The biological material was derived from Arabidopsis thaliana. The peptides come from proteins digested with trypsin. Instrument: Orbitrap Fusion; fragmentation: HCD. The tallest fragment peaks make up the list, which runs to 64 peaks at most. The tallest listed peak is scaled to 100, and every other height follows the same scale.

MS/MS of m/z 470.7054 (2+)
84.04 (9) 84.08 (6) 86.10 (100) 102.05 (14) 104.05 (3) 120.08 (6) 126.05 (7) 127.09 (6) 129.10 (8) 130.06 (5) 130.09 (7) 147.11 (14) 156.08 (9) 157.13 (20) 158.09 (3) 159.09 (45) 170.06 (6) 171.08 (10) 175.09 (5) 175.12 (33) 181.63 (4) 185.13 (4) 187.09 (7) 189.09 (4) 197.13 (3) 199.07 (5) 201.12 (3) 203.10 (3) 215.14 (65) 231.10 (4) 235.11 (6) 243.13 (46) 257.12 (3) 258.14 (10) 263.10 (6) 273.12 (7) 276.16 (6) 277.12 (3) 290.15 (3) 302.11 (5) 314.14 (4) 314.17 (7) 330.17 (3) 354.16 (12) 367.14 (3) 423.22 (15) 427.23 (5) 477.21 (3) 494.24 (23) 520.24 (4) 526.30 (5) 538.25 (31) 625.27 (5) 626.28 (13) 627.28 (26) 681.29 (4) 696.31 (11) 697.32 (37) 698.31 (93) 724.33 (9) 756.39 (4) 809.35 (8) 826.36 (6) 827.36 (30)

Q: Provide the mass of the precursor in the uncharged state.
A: Neutral mass: 939.396 Da; formula: (m/z − 1.00728) × 2.

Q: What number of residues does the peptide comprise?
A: Residues: 7.

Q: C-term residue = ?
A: It is lysine (K).

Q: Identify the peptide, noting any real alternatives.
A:
  ESWDFEK | confident

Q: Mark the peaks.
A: 84.04 = imm. E-18, 84.08 = imm. K-17, 102.05 = a1, 120.08 = imm. F, 129.10 = y1-18, 130.09 = y1-17, 147.11 = y1, 159.09 = imm. W, 189.09 = a2, 199.07 = b2-18, 258.14 = y2-18, 276.16 = y2, 354.16 = y5-17^2+, 423.22 = y3, 520.24 = y4-18, 538.25 = y4, 724.33 = y5
Further peaks fit a co-eluting peptide: LEAMGFDR [z=2] - 175.12 = y1, 243.13 = b2, 290.15 = y2, 314.17 = b3, 494.24 = y4, 625.27 = y5, 696.31 = y6